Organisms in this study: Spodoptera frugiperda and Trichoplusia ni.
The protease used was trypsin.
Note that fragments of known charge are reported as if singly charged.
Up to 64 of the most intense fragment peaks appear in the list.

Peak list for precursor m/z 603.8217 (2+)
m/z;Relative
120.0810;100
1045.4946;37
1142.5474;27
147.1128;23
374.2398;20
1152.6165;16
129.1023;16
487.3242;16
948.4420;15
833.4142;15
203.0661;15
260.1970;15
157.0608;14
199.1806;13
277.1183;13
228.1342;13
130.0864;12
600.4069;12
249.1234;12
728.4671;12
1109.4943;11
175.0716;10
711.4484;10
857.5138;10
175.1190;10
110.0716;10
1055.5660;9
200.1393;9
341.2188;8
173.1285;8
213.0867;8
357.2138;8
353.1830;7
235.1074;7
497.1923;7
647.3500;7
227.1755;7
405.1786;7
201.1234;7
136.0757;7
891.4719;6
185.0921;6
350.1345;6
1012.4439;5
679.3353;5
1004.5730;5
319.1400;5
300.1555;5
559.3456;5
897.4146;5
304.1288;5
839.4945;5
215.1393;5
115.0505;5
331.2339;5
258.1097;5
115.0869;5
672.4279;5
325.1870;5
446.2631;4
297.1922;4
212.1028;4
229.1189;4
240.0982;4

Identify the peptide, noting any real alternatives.
1. SDFEQLLNIK | 99%

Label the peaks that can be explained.
120.0810,imm(F)
147.1128,y1
374.2398,y3
129.1023,y1-H2O
487.3242,y4
203.0661,b2
260.1970,y2
199.1806,int(LL-CO)
277.1183,int(FE)
228.1342,int(LN)
130.0864,y1-NH3
600.4069,y5
249.1234,int(FE-CO)
728.4671,y6
175.0716,a2
857.5138,y7
200.1393,int(LN-CO)
341.2188,int(LLN)
357.2138,y3-NH3
227.1755,int(LL)
405.1786,int(FEQ)
350.1345,b3
1004.5730,y8
839.4945,y7-H2O
258.1097,int(EQ)
240.0982,int(EQ-H2O)

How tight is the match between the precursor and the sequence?
The error is -0.3 ppm relative to the theoretical m/z of 603.8219.

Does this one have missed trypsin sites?
The peptide contains none.

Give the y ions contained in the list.
y1, y2, y3, y4, y5, y6, y7 and y8.

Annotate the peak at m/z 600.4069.
Ion y5 is the peak at m/z 600.4069: the last 5 residues (LLNIK), charge 1+.